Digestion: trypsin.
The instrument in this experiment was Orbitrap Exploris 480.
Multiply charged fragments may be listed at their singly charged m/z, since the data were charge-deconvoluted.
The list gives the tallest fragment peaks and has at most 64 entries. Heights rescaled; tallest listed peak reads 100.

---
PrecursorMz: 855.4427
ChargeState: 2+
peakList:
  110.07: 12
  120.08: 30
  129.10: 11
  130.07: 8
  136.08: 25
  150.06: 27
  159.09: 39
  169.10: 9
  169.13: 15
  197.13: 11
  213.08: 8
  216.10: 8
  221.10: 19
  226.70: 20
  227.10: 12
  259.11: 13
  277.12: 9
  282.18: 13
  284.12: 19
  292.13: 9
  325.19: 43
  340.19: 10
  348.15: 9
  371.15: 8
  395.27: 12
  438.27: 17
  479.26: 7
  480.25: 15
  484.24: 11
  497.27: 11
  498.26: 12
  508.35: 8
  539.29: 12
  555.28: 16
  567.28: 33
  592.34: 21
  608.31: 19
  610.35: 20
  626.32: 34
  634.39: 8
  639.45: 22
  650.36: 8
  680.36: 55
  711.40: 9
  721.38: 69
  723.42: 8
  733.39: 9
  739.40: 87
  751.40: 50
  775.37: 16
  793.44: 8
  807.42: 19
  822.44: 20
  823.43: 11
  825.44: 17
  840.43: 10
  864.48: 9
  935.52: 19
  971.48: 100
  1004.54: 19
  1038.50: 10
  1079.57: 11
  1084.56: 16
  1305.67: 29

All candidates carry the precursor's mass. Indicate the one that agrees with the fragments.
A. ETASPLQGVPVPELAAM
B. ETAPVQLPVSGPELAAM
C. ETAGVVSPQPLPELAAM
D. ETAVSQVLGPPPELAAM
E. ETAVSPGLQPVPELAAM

B. Count the b and y ions that match: 5 for A, 11 for B, 5 for C, 5 for D and 5 for E.

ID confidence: confident, 99%
Marked peaks: y1 150.06 | int AP 169.10 | int PV-CO 169.13 | int PV 197.13 | b2-H2O 213.08 | y2 221.10 | int PE 227.10 | b3-H2O 284.12 | y3 292.13 | int PVQ 325.19 | int PEL 340.19 | int SGPE 371.15 | int PVQL 438.27 | b5-H2O 480.25 | b6-H2O 608.31 | b6 626.32 | a7 711.40 | b7-H2O 721.38 | b7 739.40 | y8 775.37 | b9 935.52 | y10 971.48 | b10-H2O 1004.54 | b11 1079.57 | y11 1084.56 | b13 1305.67